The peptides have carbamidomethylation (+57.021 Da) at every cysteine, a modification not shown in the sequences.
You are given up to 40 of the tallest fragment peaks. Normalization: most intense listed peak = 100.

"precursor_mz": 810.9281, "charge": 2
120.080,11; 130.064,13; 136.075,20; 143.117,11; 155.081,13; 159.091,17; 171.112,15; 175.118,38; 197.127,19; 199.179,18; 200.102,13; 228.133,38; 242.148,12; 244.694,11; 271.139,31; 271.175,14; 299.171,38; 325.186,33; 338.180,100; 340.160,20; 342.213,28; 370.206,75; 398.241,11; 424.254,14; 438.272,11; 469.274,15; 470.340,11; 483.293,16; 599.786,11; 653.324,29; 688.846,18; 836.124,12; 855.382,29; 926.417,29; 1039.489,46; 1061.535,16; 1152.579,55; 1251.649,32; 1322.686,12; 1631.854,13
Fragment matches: y1 +R 175.118; y2 +Y 338.180; y5 +ISD 653.324; y7 +SD 855.382; y8 +A 926.417; y9 +I 1039.489; y10 +I 1152.579; y11 +V 1251.649; y12 +A 1322.686; b2 +VA 171.112; b3 +G 228.133; b4 +A 299.171; b5 +A 370.206; b6 +V 469.274; y13-NH3^2 688.846; a2 143.117; a4 271.175; a5 342.213; internal AGA 200.102; internal AAV 242.148; internal AGAA 271.139; immonium Y 136.075
Proposed sequence: VAGAAVIIASDISDYR [0.99]
Formula: C71H117N19O24
Theoretical neutral mass: 1619.8519 Da
Error: -6.3 ppm
Explained intensity: 72%
Bond coverage: 11 of 15
Precursor neutral mass: 1619.842 Da
Stretches of unproven order: V1-A2, S10-D11, I12-D14

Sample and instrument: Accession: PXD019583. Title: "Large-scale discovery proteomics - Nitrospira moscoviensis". The sample originates from Nitrospira moscoviensis. The sample was digested using trypsin. MS/MS acquired on Q Exactive.